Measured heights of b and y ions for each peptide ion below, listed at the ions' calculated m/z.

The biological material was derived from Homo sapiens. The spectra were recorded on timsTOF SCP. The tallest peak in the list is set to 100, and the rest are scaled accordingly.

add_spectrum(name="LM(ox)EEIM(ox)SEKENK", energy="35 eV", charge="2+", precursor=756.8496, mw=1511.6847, peaks={261.13: (65, "b2"), 261.16: (17, "y2"), 518.29: (100, "y4"), 519.21: (87, "b4"), 632.30: (62, "b5"), 734.37: (60, "y6"), 994.49: (57, "y8"), 1123.53: (14, "y9"), 1252.57: (14, "y10")})

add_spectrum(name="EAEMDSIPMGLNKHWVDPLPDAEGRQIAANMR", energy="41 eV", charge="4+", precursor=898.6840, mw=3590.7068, peaks={330.13: (91, "b3"), 491.24: (91, "y4"), 608.81: (70, "y11++"), 663.23: (51, "b6"), 675.36: (100, "y6"), 714.85: (79, "y13++"), 776.31: (24, "b7"), 803.42: (41, "y7"), 819.92: (53, "y15++"), 877.44: (41, "y16++"), 926.97: (42, "y17++"), 977.45: (46, "b17++")})

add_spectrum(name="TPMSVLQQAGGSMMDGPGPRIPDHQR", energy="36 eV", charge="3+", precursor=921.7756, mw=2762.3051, peaks={330.15: (30, "b3"), 417.18: (19, "b4"), 440.24: (59, "y3"), 516.25: (43, "b5"), 615.33: (100, "y11++"), 629.33: (55, "b6"), 757.39: (34, "b7"), 803.88: (41, "y14++"), 904.42: (44, "y17++"), 956.49: (8, "b9"), 1068.00: (8, "y20++"), 1070.53: (8, "b11")})